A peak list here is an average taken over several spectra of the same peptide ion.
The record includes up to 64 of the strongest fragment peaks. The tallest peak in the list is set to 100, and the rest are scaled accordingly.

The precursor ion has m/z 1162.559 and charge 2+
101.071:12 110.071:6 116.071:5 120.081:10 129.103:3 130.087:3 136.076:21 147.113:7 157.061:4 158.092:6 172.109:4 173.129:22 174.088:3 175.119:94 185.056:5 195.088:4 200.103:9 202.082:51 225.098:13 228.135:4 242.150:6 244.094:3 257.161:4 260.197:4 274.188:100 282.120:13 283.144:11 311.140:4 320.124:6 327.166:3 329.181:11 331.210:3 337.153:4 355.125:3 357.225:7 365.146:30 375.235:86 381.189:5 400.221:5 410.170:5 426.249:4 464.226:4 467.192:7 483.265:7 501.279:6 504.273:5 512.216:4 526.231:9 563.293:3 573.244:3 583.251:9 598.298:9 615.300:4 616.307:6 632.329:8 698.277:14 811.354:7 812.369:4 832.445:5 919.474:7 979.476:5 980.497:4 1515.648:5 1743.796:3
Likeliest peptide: TVQATTGTNSESDLSSIQDEIK
Reliability: 0.90
PTMs: none
Formula: C94H158N26O42
Matched intensity: 14%
From protein: Flagellin (fliC, P04949)
Location: 96-117
Order not shown by the fragments: T1-Q3, T5-L14, S16-I17, D19-E20
Explained peaks:
immonium Q	101.071
y1-H2O+	129.103
y1-NH3+	130.087
y1+	147.113
a2+	173.129
y2+	260.197
b3+	329.181
b4+	400.221
b5-H2O+	483.265
y4+	504.273
y5-NH3+	615.300
y5+	632.329
y7+	832.445
y8+	919.474

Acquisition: In terms of species, the sample is from Escherichia coli. Fragmentation mode: HCD.